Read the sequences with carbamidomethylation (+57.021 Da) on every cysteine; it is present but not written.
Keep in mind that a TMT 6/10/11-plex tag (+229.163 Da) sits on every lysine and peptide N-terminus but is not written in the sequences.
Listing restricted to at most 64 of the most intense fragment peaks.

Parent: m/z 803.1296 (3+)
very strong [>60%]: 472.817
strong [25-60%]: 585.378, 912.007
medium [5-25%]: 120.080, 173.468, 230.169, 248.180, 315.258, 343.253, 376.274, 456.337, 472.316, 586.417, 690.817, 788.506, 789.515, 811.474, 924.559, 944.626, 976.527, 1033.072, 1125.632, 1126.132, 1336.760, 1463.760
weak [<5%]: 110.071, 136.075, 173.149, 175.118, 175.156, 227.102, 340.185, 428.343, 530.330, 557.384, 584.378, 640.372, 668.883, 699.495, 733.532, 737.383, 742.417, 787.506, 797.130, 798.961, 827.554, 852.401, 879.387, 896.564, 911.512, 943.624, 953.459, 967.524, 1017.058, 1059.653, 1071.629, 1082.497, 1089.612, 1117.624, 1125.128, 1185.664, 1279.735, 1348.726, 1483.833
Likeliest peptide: LIEPELFGGYDPNKK, secure
Matched intensity: 71%; Backbone bonds with an ion: 12 of 14; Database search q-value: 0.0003; Organism: Chaetomium thermophilum; Observed mass: 2406.367 Da; Stretches of unproven order: P4-E5, P12-N13
Matched peaks: 120.08 (imm F), 136.08 (imm Y), 227.10 (internal-EP), 230.17 (intact tag), 315.26 (a1), 340.19 (internal-IEP), 343.25 (b1), 376.27 (y1), 428.34 (a2), 456.34 (b2), 472.82 (y4^2), 530.33 (y5^2), 557.38 (a3), 585.38 (b3), 640.37 (y7^2), 668.88 (y8^2), 733.53 (y2), 742.42 (y9^2), 797.13 (precursor-H2O^3), 798.96 (y10^2), 811.47 (b5), 896.56 (a6), 912.01 (y12^2), 924.56 (b6), 944.63 (y4), 967.52 (y13-H2O^2), 976.53 (y13^2), 1033.07 (y14^2), 1059.65 (y5), 1071.63 (b7), 1185.66 (b9), 1279.74 (y7), 1336.76 (y8), 1348.73 (b10), 1463.76 (b11), 1483.83 (y9)

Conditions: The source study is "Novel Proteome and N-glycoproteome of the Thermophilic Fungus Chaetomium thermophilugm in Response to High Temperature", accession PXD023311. Sample source (organism): Thermochaetoides thermophila. Sample details: strain: CGMCC 3.17990; material: mycelium; medium: CCM medium; time: 3 days growth; temperature: 30, 50 and 55 °C mixed in one TMT set; fraction: 7. The enzyme used for digestion was trypsin. Instrument: Q Exactive Plus, HCD.